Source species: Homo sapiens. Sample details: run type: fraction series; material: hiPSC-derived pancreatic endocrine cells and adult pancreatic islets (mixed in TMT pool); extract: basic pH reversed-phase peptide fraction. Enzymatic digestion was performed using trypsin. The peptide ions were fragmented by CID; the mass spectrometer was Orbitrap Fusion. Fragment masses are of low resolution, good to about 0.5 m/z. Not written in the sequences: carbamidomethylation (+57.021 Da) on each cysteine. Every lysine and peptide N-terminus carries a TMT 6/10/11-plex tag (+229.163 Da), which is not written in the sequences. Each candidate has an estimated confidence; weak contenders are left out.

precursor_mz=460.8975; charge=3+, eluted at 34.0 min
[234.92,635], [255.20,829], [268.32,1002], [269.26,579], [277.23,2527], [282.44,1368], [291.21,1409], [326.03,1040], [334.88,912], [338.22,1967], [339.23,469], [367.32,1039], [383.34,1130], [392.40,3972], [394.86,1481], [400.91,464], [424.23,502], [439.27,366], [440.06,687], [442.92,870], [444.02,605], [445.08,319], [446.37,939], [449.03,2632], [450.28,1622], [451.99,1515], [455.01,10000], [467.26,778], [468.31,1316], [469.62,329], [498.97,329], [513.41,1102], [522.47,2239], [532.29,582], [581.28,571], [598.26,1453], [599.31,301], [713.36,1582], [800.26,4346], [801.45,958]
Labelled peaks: y2 = 338.22, y3 = 467.26, y4 = 598.26, y5 = 713.36, y6 = 800.26, y6²⁺ = 400.91, b1 = 367.32, b2 = 468.31, b4²⁺ = 334.88, b5²⁺ = 392.40, b7²⁺ = 522.47, b5-H2O²⁺ = 383.34, b7-H2O²⁺ = 513.41, b3²⁺ or y4-NH3²⁺ = 291.21, b2-H2O or y3-NH3 = 450.28, precursor-H2O³⁺ = 455.01, y4 iso1 = 599.31, y6 iso1 = 801.45
Peptide: HTLSDMEYR
Reliability: 99%
Modified residues: only the fixed ones | Formula: C56[13C]4H94N15[15N]O19S | Theoretical neutral mass: 1379.6706 Da | Precursor mass error: +0.0 ppm | Share of listed intensity explained: 64% | Bonds covered: 7 of 8 | Species: Homo sapiens | Stretches of unproven order: Y8-R9